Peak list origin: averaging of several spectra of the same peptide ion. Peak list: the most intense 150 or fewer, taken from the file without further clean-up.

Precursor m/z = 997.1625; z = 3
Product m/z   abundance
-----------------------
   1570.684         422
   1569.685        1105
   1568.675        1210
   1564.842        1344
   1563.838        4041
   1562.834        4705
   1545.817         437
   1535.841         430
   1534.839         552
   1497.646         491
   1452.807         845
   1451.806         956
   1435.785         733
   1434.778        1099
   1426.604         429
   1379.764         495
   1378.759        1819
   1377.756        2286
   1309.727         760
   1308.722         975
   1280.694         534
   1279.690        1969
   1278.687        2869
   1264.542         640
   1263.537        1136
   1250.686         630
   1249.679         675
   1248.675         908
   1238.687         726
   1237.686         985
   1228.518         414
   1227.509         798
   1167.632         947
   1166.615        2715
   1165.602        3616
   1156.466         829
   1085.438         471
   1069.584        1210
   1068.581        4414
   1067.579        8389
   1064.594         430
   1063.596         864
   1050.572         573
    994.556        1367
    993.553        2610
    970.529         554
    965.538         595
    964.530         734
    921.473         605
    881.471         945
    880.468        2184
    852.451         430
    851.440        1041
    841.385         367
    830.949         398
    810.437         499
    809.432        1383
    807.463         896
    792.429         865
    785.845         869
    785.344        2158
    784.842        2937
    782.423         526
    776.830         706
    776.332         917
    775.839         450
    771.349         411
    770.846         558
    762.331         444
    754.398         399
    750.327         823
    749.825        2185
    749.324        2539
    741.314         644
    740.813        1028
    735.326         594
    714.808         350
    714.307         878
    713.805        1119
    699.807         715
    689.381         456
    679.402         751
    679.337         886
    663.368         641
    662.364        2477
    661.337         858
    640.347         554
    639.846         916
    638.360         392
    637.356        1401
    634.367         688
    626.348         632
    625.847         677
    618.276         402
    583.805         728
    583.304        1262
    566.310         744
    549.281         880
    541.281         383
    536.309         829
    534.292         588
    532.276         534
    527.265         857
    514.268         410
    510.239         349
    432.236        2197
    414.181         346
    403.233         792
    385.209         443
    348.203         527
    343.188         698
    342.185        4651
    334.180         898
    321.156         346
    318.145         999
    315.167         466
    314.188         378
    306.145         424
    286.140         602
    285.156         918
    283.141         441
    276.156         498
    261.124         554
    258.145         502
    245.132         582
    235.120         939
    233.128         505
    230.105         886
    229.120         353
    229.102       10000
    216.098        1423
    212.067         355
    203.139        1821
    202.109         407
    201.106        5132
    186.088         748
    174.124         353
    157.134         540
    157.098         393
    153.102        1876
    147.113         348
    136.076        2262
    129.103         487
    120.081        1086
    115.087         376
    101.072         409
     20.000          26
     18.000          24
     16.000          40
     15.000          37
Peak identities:
120.081 → immonium F
129.103 → y1-H2O
136.076 → immonium Y
147.113 → y1
212.067 → b2-NH3
233.128 → int PY-CO
258.145 → y2-H2O
261.124 → int PY
276.156 → y2
285.156 → int NIG
306.145 → int YAA
318.145 → int PYG
334.180 → int YGI
532.276 → int PYGIT
534.292 → y9^2+
536.309 → y4
637.356 → y5
638.360 → y5 isotope
679.337 → int PYGITF
713.805 → b13^2+
714.307 → b13^2+ isotope
714.808 → b13^2+ 2nd isotope
740.813 → b14-NH3^2+
741.314 → b14-NH3^2+ isotope
749.324 → b14^2+
749.825 → b14^2+ isotope
750.327 → b14^2+ 2nd isotope
775.839 → b15-H2O^2+
776.332 → b15-NH3^2+
776.830 → b15-NH3^2+ isotope
784.842 → b15^2+
785.344 → b15^2+ isotope
785.845 → b15^2+ 2nd isotope
807.463 → y7
841.385 → b16^2+
970.529 → y8
1067.579 → y9
1068.581 → y9 isotope
1069.584 → y9 2nd isotope
1237.686 → y11
1238.687 → y11 isotope
1263.537 → b12
1264.542 → b12 isotope
1308.722 → y12
1309.727 → y12 isotope
1426.604 → b13
1497.646 → b14
1568.675 → b15
1569.685 → b15 isotope
1570.684 → b15 2nd isotope
Best candidate: NNIGFSDHSSGFYAAIAAVPYGITFIEK
Est. probability: 0.99

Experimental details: Organism(s): Escherichia coli. Method used for fragmentation: HCD.